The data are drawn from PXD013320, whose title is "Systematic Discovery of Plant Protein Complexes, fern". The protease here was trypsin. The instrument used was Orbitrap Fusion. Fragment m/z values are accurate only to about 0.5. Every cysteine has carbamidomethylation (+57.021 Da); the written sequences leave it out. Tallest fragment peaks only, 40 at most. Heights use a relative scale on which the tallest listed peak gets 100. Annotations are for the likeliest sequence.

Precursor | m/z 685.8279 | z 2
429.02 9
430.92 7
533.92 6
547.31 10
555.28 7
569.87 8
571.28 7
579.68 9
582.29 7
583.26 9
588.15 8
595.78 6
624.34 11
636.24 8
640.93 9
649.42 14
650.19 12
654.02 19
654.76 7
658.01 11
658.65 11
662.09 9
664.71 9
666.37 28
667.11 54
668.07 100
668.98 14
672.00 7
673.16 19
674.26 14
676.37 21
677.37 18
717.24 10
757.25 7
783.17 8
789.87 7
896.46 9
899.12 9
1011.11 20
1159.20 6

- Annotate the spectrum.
  583.26,y5
654.02,y6 +A
783.17,y7 +E
896.46,y8 +L
579.68,y10++ +M(+15.99)D
588.15,b5
717.24,b6 +E
636.24,y11++ or y6-H2O

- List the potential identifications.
  VLM(+15.99)DLEADTGYK (prob. 0.99)